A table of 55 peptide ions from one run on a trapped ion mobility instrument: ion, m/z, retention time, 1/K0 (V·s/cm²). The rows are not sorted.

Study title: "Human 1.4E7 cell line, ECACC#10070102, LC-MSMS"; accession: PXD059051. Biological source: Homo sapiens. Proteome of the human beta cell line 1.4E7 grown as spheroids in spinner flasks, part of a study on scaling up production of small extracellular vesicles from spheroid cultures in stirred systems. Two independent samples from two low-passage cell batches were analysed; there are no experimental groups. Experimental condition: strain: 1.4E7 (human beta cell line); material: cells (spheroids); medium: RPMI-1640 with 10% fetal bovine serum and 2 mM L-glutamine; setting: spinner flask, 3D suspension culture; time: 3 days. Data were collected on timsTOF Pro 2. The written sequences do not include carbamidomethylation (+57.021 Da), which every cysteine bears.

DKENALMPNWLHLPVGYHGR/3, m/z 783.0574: 33.8 min, 1/K0 0.908
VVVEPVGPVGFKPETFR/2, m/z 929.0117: 30.4 min, 1/K0 1.165
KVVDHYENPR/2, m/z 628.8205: 9.2 min, 1/K0 0.920
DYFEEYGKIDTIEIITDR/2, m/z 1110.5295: 37.3 min, 1/K0 1.233
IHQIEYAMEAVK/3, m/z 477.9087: 20.9 min, 1/K0 0.776
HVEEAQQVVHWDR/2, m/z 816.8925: 14.3 min, 1/K0 1.083
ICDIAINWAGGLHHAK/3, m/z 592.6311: 26.3 min, 1/K0 0.896
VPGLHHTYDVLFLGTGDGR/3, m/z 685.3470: 30.7 min, 1/K0 0.939
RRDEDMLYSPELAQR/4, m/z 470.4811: 19.0 min, 1/K0 0.759
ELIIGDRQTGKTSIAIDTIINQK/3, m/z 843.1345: 31.1 min, 1/K0 1.064
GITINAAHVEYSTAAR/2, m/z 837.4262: 19.9 min, 1/K0 1.112
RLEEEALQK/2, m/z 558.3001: 8.6 min, 1/K0 0.859
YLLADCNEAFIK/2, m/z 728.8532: 30.6 min, 1/K0 1.023
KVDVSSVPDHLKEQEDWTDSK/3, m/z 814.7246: 20.0 min, 1/K0 0.938
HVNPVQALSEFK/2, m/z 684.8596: 27.8 min, 1/K0 0.978
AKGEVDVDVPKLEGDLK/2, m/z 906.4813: 23.4 min, 1/K0 1.133
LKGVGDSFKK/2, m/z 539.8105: 7.7 min, 1/K0 0.867
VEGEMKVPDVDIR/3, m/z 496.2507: 23.1 min, 1/K0 0.812
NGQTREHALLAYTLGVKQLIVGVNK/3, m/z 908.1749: 34.2 min, 1/K0 1.151
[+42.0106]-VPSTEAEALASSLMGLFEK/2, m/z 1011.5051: 40.0 min, 1/K0 1.231
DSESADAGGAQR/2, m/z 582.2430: 4.6 min, 1/K0 0.836
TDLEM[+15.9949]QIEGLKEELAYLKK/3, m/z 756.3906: 39.2 min, 1/K0 0.976
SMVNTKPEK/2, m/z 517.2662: 5.3 min, 1/K0 0.840
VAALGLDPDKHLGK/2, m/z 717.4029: 16.8 min, 1/K0 1.038
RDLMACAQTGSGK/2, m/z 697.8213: 9.1 min, 1/K0 0.957
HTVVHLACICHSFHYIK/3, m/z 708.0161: 19.2 min, 1/K0 0.955
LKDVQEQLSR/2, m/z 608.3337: 10.3 min, 1/K0 0.916
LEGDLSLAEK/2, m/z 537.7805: 18.8 min, 1/K0 0.831
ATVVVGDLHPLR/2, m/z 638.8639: 22.2 min, 1/K0 0.983
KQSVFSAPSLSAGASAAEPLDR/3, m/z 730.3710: 26.5 min, 1/K0 1.031
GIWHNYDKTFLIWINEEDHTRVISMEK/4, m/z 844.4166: 35.8 min, 1/K0 0.986
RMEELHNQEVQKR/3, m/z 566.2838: 5.6 min, 1/K0 0.832
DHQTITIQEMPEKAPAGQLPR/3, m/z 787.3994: 22.4 min, 1/K0 0.929
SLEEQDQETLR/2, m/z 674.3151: 11.9 min, 1/K0 0.932
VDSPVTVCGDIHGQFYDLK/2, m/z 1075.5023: 29.8 min, 1/K0 1.204
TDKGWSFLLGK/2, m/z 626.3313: 32.2 min, 1/K0 0.929
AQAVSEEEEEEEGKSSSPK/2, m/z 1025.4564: 7.5 min, 1/K0 1.232
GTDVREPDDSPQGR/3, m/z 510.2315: 6.7 min, 1/K0 0.766
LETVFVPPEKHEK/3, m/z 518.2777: 15.1 min, 1/K0 0.769
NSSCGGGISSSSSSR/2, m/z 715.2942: 5.2 min, 1/K0 0.938
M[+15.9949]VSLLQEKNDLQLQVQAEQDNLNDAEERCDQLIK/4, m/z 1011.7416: 34.0 min, 1/K0 1.124
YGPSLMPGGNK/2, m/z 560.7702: 18.3 min, 1/K0 0.876
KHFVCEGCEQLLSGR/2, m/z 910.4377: 15.2 min, 1/K0 1.095
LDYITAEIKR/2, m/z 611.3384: 20.6 min, 1/K0 0.949
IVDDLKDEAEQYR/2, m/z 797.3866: 18.7 min, 1/K0 1.048
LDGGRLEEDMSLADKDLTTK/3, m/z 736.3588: 29.1 min, 1/K0 0.968
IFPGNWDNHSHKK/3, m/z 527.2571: 10.9 min, 1/K0 0.761
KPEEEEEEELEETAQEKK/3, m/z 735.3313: 14.3 min, 1/K0 0.958
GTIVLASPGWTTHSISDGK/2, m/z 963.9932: 27.9 min, 1/K0 1.199
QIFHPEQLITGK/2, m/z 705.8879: 27.5 min, 1/K0 1.013
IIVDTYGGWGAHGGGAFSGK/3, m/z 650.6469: 27.4 min, 1/K0 0.930
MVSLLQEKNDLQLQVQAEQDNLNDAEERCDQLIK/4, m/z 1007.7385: 35.1 min, 1/K0 1.127
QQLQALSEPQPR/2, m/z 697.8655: 15.9 min, 1/K0 0.990
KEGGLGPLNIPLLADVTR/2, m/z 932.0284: 40.3 min, 1/K0 1.157
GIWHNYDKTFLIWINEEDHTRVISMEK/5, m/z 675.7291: 35.8 min, 1/K0 0.877